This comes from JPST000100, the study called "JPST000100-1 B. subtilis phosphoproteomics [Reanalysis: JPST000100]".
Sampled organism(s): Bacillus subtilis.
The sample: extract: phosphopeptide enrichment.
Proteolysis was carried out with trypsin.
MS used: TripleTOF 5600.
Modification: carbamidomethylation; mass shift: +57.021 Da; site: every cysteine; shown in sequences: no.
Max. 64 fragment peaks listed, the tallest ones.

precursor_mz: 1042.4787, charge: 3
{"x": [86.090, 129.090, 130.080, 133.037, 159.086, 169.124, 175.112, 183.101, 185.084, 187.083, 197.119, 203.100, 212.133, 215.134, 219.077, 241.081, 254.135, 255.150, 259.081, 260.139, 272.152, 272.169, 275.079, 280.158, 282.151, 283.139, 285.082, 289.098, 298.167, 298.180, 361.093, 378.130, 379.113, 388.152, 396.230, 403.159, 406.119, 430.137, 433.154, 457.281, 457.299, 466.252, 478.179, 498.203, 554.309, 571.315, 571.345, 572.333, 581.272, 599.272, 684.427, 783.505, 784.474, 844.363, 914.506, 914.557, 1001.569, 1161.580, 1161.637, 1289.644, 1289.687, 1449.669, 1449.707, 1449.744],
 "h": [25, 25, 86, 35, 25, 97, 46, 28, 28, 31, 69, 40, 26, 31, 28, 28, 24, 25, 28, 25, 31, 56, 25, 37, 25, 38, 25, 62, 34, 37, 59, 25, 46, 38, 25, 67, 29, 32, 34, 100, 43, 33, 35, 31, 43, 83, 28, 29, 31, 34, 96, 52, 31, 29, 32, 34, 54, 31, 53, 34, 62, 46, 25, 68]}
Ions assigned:
y2 +PR 272.17
y4 +GK 457.28
y6 +IN 684.43
y8 +MV 914.51
y9 +S 1001.57
y10 +C 1161.58
y12 +GA 1289.64
y13 +C 1449.67
b2 +TT 203.10
y2-NH3 255.15
y5-NH3 554.31
internal CGA 289.10
internal TWD 403.16
internal MNC 406.12
internal WDM 433.15
internal CSMV 478.18
Interpretation: TTPVTWDMNCLEEVCGACSMVINGKPR 0.90
Modified residues: only the fixed ones | Formula: C129H209N37O43S5 | Theoretical neutral mass: 3124.3909 Da | Bond coverage: 9 of 26